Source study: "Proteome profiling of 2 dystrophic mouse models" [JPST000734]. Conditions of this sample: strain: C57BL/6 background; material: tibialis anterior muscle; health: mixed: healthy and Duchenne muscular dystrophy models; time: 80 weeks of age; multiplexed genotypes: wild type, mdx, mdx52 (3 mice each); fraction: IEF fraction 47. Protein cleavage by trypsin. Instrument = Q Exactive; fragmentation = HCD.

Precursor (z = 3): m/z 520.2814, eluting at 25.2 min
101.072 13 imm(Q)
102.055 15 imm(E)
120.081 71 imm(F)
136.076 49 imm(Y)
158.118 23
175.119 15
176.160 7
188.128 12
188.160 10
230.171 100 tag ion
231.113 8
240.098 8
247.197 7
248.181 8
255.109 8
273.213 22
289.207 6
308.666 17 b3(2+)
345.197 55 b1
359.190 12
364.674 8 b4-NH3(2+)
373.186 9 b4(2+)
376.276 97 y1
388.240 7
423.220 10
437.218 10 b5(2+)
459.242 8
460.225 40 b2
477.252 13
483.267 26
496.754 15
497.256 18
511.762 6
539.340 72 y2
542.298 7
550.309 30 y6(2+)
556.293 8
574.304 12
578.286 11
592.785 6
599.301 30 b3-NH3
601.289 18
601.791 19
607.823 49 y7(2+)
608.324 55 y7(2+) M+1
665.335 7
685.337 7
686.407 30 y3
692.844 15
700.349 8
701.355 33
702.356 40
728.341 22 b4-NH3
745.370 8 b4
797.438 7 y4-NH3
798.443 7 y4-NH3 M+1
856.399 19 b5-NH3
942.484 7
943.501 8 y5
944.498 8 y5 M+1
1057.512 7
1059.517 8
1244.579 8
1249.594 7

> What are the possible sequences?
(tmt)-DDREQFYK(tmt), probability 0.99